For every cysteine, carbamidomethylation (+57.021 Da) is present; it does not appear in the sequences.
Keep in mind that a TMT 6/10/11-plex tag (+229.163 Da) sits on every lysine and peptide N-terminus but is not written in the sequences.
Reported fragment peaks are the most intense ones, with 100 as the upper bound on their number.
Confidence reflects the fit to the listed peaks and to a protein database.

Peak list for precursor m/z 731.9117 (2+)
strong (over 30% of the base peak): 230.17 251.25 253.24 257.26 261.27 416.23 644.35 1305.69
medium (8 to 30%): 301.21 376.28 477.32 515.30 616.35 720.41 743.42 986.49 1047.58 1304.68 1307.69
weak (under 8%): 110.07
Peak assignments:
m/z 376.28: y1
m/z 477.32: y2
m/z 720.41: y4
m/z 1047.58: y7
m/z 301.21: b1
m/z 416.23: b2
m/z 515.30: b3
m/z 644.35: b4
m/z 743.42: b5
m/z 986.49: b7
m/z 616.35: a4
m/z 230.17: cleaved tag
Proposed sequence: ADVEVQDTK [firm, 99%]
Modifications: only the fixed ones | Formula: C57[13C]8H109N13[15N]2O22 | Precursor error: +0.5 ppm | Explained intensity: 40% | Bonds covered: 7 of 8 | Source protein: Blast:Caspase-8 (MGAL_10B094505, A0A8B6F139) | Neutral mass: 1461.809 Da | Residues the ladder does not order: Q6-D7

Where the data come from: Organism(s): Mytilus galloprovincialis. Proteins were proteolysed with trypsin. Spectrometer: LTQ Orbitrap Elite.